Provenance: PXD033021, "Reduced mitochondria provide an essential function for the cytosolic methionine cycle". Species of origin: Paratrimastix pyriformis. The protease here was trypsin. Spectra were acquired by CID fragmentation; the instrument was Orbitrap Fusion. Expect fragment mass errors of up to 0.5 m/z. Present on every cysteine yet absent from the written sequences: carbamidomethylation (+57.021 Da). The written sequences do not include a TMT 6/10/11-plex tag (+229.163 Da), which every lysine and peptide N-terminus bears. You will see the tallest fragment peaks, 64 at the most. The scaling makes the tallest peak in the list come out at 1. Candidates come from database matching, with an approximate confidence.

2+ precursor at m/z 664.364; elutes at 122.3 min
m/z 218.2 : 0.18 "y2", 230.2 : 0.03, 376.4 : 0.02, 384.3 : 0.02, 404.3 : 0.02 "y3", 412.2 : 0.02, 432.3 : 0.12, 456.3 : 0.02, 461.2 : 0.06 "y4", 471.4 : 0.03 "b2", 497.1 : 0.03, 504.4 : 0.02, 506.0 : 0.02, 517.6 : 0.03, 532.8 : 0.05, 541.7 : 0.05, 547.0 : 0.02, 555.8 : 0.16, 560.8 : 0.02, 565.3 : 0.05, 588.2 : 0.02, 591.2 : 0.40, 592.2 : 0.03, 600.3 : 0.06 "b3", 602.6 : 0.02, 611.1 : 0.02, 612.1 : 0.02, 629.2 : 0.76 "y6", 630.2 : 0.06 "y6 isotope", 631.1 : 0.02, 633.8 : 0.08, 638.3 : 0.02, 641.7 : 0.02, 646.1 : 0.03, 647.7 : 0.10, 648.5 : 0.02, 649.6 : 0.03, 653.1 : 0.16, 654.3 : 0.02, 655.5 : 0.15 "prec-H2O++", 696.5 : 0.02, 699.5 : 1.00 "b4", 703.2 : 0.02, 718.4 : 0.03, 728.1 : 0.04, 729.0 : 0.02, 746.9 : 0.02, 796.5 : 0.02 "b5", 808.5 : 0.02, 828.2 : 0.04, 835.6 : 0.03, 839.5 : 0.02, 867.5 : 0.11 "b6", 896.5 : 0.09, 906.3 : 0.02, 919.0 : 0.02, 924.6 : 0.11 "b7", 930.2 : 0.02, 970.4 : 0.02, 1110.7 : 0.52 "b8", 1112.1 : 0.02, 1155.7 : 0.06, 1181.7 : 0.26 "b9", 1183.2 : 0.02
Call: QIEVPAGWAQ (very strong)
Formula: C58[13C]4H95N14[15N]O17
Calculated monoisotopic mass: 1326.7135 Da
Bonds covered: 8 of 9
Protein match: Pyruvate:ferredoxin oxidoreductase (PAPYR_12211, A0ABQ8U3W5)
Taxon: Paratrimastix pyriformis
Measured neutral mass: 1326.713 Da